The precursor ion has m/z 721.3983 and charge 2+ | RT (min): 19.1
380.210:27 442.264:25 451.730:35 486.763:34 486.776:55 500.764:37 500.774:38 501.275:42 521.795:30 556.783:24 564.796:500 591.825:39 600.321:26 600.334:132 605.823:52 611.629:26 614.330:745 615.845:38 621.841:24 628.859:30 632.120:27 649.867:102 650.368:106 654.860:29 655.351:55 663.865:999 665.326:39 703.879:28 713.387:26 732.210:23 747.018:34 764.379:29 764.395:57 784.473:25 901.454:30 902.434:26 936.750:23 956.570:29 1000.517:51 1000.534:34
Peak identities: 442.264: y4, 628.859: y10++, 665.326: b5, 764.395: b6, 901.454: b7, 1000.517: b8, 500.764: b8++, 564.796: b9++, 614.330: b10++, 663.865: b11++, 605.823: b10-NH3++, 654.860: b11-H2O++, 655.351: b11-NH3++
Call: NAWHRVHVQVVP, 99%
Chemical formula: C66H100N22O15; Calculated monoisotopic mass: 1440.7739 Da; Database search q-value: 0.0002; From protein: Sulfite oxidase, mitochondrial (Suox, Q8R086); Position in protein: 535-546; Protein's organism: Mus musculus; Order not shown by the fragments: N1-A2, W3-R5

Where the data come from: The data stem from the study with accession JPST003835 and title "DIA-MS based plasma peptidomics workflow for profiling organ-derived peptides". The sample under study is from Mus musculus. Recorded for this sample: material: liver; extract: endogenous peptide extract. Protease treatment was omitted before the peptides were measured. Tandem mass spectra were obtained on timsTOF HT.